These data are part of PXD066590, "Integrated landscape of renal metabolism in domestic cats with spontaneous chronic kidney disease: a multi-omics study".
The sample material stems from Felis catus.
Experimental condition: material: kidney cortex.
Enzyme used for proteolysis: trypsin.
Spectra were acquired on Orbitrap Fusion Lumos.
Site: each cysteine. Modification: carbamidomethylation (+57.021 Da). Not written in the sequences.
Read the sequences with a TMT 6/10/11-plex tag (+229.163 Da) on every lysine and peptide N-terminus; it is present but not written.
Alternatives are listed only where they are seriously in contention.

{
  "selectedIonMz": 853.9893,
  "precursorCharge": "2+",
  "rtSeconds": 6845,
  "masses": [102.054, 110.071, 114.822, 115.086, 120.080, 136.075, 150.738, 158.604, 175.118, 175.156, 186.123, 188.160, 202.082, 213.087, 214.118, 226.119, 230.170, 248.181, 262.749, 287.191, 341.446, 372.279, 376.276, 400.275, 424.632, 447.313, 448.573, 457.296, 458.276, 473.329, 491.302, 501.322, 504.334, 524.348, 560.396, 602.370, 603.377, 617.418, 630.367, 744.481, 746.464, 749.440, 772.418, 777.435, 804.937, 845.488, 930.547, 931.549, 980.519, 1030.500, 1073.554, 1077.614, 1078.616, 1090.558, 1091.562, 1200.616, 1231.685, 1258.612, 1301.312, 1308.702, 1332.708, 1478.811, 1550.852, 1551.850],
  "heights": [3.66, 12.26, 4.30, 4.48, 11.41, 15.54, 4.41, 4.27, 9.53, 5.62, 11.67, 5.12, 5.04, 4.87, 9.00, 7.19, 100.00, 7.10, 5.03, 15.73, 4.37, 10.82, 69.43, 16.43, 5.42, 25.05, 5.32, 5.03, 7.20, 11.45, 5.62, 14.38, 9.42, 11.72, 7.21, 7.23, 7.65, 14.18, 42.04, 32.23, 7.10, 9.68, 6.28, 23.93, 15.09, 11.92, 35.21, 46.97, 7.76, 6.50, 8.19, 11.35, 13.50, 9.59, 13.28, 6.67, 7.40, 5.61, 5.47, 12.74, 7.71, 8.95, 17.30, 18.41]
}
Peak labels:
imm(E) 102.054
imm(F) 120.080
intact tag 230.170
b1 287.191
a2 372.279
y1 376.276
b2 400.275
a3 473.329
b3 501.322
y2 504.334
a4 602.370
y3 617.418
b4 630.367
y4 746.464
a5 749.440
b5 777.435
y6 930.547
y7 1077.614
y7 isotope 1078.616
b8 1090.558
Suggested sequence: GLTEFPSELQK
P(correct): 99%
Matched intensity: 50%; Backbone bonds with an ion: 9 of 10; Organism: Felis catus; Precursor neutral mass: 1705.964 Da; Stretches of unproven order: P6-S7